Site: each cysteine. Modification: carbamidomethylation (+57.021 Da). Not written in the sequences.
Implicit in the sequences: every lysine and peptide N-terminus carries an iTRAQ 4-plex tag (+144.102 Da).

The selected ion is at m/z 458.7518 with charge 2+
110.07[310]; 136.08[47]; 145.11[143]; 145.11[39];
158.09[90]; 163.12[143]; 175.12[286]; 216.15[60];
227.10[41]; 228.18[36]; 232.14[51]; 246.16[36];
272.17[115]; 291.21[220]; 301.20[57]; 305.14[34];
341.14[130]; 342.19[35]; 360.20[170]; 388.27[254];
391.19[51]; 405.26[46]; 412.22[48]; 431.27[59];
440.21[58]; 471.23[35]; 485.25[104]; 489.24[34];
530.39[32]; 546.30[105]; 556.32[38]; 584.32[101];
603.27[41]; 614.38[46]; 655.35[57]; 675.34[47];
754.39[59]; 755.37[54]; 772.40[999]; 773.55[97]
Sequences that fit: {"PENVASR": "99%"}
Formula: C35[13C]3H65N12[15N]O13
Monoisotopic mass: 915.4896 Da
Precursor mass error: -0.6 ppm
Share of listed intensity explained: 22%
From protein: T-complex protein 1 subunit delta (Cct4, P80315)
Residues: 2-8
Measured neutral mass: 915.489 Da
Fragment assignments:
  145.11 cleaved tag
  158.09 y1-NH3
  175.12 y1
  485.25 b3
  546.30 y5
  556.32 a4
  584.32 b4
  655.35 b5
  675.34 y6

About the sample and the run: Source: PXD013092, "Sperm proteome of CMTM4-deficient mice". The sample under study is from Mus musculus. Conditions of this sample: material: sperm; itraq mix: Cmtm4 knockout and wild type. Proteolytic enzyme: trypsin. Spectrometer: Q Exactive.